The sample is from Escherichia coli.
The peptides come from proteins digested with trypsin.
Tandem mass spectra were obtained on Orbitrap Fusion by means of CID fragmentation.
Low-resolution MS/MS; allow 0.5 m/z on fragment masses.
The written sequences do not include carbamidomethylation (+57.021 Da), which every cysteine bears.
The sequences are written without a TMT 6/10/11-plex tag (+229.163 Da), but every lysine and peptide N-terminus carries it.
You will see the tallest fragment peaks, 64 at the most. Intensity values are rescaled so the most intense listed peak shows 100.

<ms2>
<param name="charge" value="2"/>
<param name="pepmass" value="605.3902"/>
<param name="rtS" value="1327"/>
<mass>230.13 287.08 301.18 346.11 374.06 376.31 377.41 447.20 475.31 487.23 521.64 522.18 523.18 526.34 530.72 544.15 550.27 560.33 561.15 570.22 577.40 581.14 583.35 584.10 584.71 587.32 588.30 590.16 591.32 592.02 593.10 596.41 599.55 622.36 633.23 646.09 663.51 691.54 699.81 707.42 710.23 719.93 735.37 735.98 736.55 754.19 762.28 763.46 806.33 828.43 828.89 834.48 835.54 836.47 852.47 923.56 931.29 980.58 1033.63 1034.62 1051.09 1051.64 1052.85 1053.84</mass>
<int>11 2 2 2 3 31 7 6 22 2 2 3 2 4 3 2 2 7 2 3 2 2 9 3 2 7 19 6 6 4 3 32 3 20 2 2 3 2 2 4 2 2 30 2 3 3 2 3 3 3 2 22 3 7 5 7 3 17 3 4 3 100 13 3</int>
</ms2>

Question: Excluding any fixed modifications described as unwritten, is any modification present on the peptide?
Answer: No reportable modification.

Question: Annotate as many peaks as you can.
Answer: 376.31 [y1 +K], 622.36 [y3 +FV], 836.47 [y5 +TI], 923.56 [y6 +S], 287.08 [b1 +G], 588.30 [b4 +STI], 834.48 [b6 +FV], 570.22 [b4-18], 346.11 [a2], 447.20 [a3], 560.33 [a4], 707.42 [a5], 475.31 [y2 or b3], 735.37 [y4 or b5], 596.41 [precursor-18^2+], 377.41 [y1 M+1], 835.54 [b6 M+1]

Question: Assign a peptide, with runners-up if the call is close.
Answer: GSTIFVK [0.98]

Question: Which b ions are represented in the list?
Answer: b1, b4 and b6.

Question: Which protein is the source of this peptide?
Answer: Alpha-galactosidase (melA, P06720), residues 13 to 19.